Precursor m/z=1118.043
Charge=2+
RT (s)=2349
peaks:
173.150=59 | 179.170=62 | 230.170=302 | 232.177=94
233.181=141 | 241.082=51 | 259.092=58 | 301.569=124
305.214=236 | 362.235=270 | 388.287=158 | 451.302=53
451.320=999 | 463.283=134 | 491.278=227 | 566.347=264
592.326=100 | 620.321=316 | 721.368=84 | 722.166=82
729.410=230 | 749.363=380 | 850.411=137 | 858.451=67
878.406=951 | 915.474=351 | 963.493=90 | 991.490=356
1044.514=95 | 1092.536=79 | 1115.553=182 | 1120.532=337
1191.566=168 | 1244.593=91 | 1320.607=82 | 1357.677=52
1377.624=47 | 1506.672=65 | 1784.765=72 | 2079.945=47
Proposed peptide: [+304.2071]-GEEEEIEAEGEYDK[+304.2071]
Certainty: confident, 99%
Matched intensity: 85%
Source protein: Microtubule-associated protein 2 (Map2, P15146)
Residues: 1241-1254
Assignments:
451.32 y1
566.35 y2
729.41 y3
858.45 y4
915.47 y5
1044.51 y6
1115.55 y7
1244.59 y8
1357.68 y9
362.24 b1
491.28 b2
620.32 b3
749.36 b4
878.41 b5
991.49 b6
1120.53 b7
1191.57 b8
1320.61 b9
1377.62 b10
1506.67 b11
1784.77 b13
463.28 a2
592.33 a3
721.37 a4
850.41 a5
963.49 a6
1092.54 a7
241.08 EE-H2O internal
259.09 EE internal
305.21 cleaved tag

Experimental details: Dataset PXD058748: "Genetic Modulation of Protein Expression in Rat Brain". The sample was sourced from Rattus norvegicus. Sample details: material: whole brain. Proteolysis: trypsin. The fragmentation method was HCD, and the measurements were made on Orbitrap Fusion.